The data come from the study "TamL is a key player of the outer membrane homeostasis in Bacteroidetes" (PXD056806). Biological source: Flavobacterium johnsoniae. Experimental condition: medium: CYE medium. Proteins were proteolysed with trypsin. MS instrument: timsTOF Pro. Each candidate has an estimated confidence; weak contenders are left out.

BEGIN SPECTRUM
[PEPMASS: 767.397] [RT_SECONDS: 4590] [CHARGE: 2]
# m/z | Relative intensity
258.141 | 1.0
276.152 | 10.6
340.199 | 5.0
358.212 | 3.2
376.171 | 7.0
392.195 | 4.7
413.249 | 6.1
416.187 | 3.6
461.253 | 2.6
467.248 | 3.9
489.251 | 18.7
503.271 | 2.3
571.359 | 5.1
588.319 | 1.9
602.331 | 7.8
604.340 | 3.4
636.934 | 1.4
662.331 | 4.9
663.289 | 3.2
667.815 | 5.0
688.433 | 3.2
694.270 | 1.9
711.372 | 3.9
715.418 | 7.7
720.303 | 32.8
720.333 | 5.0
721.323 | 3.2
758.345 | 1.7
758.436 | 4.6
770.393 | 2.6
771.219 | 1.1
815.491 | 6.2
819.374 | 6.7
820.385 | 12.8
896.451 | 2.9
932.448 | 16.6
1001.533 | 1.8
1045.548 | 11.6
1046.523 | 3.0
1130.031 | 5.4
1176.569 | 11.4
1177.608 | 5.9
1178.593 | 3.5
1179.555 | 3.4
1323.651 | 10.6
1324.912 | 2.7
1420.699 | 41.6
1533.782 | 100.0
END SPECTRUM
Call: IPFMLIVGEEEEK (secure)
Modified residues: none
Calculated mass: 1532.7796 Da
Organism: Flavobacterium johnsoniae
Order not shown by the fragments: E12-K13
Matched peaks: p+ at 1533.78, y12+ at 1420.70, y6+ at 720.30, b4+ at 489.25, y8+ at 932.45, y9+ at 1045.55, y10+ at 1176.57, y2+ at 276.15, y11+ at 1323.65, b5+ at 602.33, b6+ at 715.42, int PFM at 376.17, y7+ at 819.37, b3-H2O+ at 340.20, y11++ at 662.33, b3+ at 358.21, y5+ at 663.29, y2-H2O+ at 258.14